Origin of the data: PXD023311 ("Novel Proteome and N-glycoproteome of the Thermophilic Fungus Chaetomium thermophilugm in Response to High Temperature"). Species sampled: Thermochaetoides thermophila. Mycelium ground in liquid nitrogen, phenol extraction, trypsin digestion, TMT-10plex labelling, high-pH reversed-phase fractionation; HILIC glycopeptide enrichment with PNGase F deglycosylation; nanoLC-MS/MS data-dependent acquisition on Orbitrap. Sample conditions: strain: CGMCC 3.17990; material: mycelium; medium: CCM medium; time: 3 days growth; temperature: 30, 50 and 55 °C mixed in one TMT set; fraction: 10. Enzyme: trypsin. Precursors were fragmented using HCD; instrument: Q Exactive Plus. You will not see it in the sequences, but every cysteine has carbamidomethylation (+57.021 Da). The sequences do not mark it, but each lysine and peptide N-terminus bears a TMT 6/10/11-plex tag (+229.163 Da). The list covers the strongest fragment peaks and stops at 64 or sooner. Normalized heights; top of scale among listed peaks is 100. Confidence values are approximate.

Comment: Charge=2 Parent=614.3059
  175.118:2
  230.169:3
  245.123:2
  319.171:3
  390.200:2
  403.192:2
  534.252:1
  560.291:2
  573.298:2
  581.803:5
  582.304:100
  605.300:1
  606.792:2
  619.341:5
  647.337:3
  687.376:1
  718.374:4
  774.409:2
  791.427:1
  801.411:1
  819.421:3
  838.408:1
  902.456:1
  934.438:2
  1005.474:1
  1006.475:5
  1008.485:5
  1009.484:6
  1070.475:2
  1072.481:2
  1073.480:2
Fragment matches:
- 175.118: y1 +R
- 838.408: y8
- 390.200: b1 +C
- 534.252: b3 +SG
- 647.337: b4 +I
- 718.374: b5 +A
- 819.421: b6 +T
- 245.123: y2-NH3
- 687.376: y7-CH4SO
- 774.409: y8-CH4SO
- 801.411: b6-H2O
- 902.456: b7-CH4SO
- 619.341: a4
- 791.427: a6
- 582.304: precursor-CH4SO++
- 605.300: precursor-H2O++
- 230.169: cleaved tag
Best hit: CSGIATM(+15.99)SR - probable
Chemical formula: C45[13C]4H87N14[15N]O17S2
Precursor mass error: +1.8 ppm
Cleavages seen: 6 of 8
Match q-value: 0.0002
Taxon: Chaetomium thermophilum
Neutral mass: 1226.597 Da
Residues the ladder does not order: S2-G3, M7-S8